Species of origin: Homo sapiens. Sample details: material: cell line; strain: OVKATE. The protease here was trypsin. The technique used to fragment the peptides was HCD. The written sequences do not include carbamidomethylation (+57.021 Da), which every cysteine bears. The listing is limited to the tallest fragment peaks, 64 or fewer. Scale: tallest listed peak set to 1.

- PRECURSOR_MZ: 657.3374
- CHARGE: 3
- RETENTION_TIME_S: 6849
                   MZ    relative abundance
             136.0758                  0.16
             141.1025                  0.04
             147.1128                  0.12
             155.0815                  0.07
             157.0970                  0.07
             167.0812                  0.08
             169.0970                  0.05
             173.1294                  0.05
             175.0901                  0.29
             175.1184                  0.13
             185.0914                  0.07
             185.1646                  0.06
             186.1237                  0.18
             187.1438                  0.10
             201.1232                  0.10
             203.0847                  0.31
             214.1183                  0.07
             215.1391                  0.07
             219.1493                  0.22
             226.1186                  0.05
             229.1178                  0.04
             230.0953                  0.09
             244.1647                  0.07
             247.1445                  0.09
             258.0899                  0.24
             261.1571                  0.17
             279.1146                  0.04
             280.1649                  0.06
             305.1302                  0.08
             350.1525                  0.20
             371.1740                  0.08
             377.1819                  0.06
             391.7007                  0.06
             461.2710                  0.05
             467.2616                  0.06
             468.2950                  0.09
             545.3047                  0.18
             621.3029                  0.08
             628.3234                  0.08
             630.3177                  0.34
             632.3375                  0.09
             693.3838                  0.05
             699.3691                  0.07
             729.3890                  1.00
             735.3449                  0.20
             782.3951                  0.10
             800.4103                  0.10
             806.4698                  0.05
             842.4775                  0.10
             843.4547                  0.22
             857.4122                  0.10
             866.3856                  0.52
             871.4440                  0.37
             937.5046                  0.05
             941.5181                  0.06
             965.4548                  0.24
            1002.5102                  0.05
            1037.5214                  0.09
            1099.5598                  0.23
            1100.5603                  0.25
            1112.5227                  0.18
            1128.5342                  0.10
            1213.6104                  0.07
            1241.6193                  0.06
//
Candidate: RTPLCATAPCLPSPTATR [99%]
Mods: only the fixed ones
Monoisotopic mass: 1968.9874 Da
Mass error: +1.5 ppm
Organism: Homo sapiens
Measured neutral mass: 1968.990 Da
Order not shown by the fragments: R1-L4, P14-T17
Peak annotations: y1 (175.1184), int(PLC) (371.1740), b7-H2O^2 (391.7007), b4 (468.2950), y5 (545.3047), b11^2 (621.3029), b5 (628.3234), y6 (632.3375), b6 (699.3691), y7 (729.3890), b7-H2O (782.3951), b7 (800.4103), y8 (842.4775), a8 (843.4547), b8 (871.4440), y9 (1002.5102), y10 (1099.5598), y10 13C (1100.5603), b10 (1128.5342), b11 (1241.6193)